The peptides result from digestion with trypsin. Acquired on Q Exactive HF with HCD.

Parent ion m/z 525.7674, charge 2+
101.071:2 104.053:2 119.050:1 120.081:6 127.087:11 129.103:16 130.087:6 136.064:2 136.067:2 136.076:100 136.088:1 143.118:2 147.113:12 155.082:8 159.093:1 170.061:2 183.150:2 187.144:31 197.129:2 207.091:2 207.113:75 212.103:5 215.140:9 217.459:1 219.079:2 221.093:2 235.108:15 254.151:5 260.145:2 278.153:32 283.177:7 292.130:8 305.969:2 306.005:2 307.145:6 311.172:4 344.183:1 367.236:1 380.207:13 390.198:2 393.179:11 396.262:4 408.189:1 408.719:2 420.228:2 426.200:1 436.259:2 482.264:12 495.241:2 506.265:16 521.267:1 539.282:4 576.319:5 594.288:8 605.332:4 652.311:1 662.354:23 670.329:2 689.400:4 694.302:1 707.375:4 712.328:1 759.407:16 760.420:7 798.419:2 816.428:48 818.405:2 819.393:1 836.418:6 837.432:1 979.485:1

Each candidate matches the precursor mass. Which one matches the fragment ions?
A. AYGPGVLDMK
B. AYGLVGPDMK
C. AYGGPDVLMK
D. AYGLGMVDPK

(A)

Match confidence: 99%
Matched peaks:
* 104.053 = immonium M
* 127.087 = int GP-28
* 129.103 = y1-18
* 130.087 = y1-17
* 136.076 = immonium Y
* 147.113 = y1
* 155.082 = int GP
* 207.113 = a2
* 212.103 = int GPG
* 221.093 = int YG
* 235.108 = b2
* 254.151 = int PGV
* 260.145 = y2-18
* 278.153 = y2
* 292.130 = b3
* 311.172 = int GPGV
* 367.236 = int PGVL
* 380.207 = y7^2
* 393.179 = y3
* 408.719 = y8^2
* 482.264 = int PGVLD
* 506.265 = y4
* 605.332 = y5
* 662.354 = y6
* 759.407 = y7
* 798.419 = y8-18
* 816.428 = y8
* 979.485 = y9